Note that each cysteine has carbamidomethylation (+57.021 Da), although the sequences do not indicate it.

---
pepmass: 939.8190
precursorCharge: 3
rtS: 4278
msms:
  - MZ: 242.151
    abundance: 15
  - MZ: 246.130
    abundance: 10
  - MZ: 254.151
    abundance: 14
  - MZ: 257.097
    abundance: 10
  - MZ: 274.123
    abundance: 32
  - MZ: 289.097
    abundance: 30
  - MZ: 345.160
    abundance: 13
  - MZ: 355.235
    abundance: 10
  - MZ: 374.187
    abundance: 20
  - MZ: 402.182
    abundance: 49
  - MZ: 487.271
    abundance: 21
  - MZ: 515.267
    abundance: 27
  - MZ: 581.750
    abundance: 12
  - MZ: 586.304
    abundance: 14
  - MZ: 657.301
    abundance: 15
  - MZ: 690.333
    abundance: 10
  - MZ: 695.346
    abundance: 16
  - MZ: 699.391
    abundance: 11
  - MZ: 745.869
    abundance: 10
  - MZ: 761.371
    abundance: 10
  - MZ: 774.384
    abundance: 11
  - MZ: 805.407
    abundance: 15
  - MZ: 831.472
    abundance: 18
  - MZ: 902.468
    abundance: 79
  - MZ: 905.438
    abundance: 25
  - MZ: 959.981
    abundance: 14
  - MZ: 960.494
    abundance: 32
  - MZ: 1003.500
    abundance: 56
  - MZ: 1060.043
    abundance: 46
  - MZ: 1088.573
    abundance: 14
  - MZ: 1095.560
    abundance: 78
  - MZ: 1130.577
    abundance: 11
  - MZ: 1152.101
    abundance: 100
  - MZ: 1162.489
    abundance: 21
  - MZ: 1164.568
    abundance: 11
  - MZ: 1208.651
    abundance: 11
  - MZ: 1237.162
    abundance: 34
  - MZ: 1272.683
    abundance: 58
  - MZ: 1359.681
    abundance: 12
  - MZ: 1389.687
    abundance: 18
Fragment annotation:
242.151  AGI internal
246.130  a2
274.123  b2
289.097  CAG internal
345.160  b3
355.235  AGIL internal
374.187  a4
402.182  b4
487.271  a5
515.267  b5
699.391  b7
902.468  y16(2+)
905.438  y7
959.981  y17(2+)
1003.500  y18(2+)
1060.043  y19(2+)
1095.560  y20(2+)
1152.101  y21(2+)
1208.651  y22(2+)
1237.162  y23(2+)
1272.683  y24(2+)
Top hit: ICAGILAISDGLLTTGRAEPCCSIIR
Confidence: 0.90
Formula: C118H205N35O38S3
Bonds covered: 10 of 25
Measured neutral mass: 2816.435 Da
Stretches of unproven order: I1-C2, G11-E19, P20-R26

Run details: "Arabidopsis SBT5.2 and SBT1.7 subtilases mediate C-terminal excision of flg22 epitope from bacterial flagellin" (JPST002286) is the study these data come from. Conditions of this sample: organism: Arabidopsis thaliana; strain: Columbia; material: submerged culture medium; genotype: wild type; medium: B5 liquid medium with 1% sucrose; extract: Lys-C/trypsin digest. Peptides were produced with trypsin as the protease. Tandem mass spectra were obtained on Q Exactive by means of HCD fragmentation.